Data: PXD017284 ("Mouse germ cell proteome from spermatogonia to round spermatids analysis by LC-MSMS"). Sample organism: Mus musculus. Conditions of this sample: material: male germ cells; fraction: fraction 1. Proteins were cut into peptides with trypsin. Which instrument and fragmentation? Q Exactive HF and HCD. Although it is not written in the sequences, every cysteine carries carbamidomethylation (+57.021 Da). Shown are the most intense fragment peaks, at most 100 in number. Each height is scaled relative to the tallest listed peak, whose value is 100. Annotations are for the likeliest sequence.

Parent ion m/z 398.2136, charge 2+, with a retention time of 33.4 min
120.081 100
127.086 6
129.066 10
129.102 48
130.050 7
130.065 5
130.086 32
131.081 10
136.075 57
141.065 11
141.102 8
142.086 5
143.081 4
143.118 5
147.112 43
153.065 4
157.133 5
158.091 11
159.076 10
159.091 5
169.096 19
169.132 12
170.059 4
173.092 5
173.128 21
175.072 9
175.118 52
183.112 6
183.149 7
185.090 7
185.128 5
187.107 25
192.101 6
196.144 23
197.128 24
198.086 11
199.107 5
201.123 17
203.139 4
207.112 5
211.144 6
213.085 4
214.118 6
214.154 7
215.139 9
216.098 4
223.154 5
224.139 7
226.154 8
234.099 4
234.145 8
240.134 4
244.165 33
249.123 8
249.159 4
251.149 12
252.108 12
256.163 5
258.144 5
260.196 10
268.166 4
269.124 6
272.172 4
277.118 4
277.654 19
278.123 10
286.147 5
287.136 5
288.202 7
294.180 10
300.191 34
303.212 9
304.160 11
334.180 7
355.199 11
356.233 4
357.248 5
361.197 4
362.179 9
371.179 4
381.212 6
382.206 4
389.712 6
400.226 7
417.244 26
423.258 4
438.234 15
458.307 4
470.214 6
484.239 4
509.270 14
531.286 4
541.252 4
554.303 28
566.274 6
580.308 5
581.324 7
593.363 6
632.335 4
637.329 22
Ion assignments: 147.112 [y1+ +K], 234.145 [y2+ +S], 581.324 [y5+ +FTV], 129.102 [y1-H2O+], 130.086 [y1-NH3+], 187.107 [a2+], 334.180 [a3+], 120.081 [Imm-F]
Best hit: DVFTVSK - 55%; ASVDYIK - 10%; none of these - 35%
Another sequence also explains some of the peaks.
Observed mass: 794.413 Da